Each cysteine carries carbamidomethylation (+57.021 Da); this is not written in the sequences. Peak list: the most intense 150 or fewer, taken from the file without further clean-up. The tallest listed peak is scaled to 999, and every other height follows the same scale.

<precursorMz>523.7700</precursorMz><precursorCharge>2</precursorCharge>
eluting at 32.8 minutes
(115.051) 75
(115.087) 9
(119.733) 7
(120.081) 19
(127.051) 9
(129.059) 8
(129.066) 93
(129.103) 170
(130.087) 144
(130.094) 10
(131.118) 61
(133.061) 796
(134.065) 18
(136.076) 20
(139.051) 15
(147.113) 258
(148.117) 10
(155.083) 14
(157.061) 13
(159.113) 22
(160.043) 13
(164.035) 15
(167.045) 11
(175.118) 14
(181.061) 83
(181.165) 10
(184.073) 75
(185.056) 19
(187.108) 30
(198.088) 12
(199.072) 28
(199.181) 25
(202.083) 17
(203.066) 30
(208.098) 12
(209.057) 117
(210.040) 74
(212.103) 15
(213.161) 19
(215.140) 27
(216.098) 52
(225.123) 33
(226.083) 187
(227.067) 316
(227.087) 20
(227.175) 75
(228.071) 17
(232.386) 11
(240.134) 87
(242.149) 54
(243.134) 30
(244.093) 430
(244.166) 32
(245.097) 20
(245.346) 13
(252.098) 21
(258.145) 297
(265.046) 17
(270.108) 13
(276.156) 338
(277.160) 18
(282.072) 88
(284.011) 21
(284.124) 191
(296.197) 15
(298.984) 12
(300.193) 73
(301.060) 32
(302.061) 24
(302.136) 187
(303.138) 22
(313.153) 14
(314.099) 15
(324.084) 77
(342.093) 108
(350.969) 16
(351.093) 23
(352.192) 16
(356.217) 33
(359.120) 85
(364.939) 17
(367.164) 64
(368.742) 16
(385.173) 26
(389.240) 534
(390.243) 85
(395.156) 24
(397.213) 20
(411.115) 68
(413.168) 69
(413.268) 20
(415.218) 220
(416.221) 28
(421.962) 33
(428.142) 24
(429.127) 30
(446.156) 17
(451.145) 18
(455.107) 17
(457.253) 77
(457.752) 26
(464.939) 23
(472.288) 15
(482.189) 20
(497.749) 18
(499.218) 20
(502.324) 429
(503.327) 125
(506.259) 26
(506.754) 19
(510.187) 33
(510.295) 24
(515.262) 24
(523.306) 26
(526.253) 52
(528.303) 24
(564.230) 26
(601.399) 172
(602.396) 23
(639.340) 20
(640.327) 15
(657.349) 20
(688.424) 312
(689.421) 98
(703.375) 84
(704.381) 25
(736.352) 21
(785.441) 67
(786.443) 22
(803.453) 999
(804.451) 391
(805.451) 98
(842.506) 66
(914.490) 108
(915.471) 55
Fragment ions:
147.113: y1 +K
276.156: y2 +E
389.240: y3 +L
502.324: y4 +L
688.424: y6 +SV
803.453: y7 +D
244.093: b2 +DQ
359.120: b3 +D
446.156: b4 +S
129.103: y1-18
130.087: y1-17
258.145: y2-18
785.441: y7-18
914.490: y8-17
457.253: y8-18(2+)
226.083: b2-18
227.067: b2-17
342.093: b3-17
428.142: b4-18
429.127: b4-17
216.098: a2
515.262: prec-17(2+)
159.113: internal-SV-28
185.056: internal-DS-18
187.108: internal-SV
199.181: internal-LL-28
203.066: internal-DS
213.161: internal-VL
215.140: internal-LE-28
225.123: internal-LE-18
227.175: internal-LL
243.134: internal-LE
284.124: internal-DSV-18
300.193: internal-SVL
302.136: internal-DSV
356.217: internal-LLE
415.218: internal-DSVL
148.117: y1+i
227.087: b2-18+i
228.071: b2-17+i
245.097: b2+i
277.160: y2+i
303.138: internal-DSV+i
390.243: y3+i
416.221: internal-DSVL+i
457.752: y8-18(2+)+i
503.327: y4+i
689.421: y6+i
786.443: y7-18+i
804.451: y7+i
805.451: y7+2i
Putative IDs:
  DQDSVLLEK (confidence 99%)
Modifications: none
Molecular formula: C44H75N11O18
Calculated mass: 1045.5292 Da
Share of listed intensity explained: 67%
From protein: ETS domain-containing protein Elk-4 (ELK4, P28324)
Position in protein: 302-310
Taxon: Homo sapiens
Residues whose order the peaks leave open: D1-Q2

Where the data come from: Organism of origin: Homo sapiens. Digestion enzyme: trypsin. For these spectra the fragmentation method was HCD.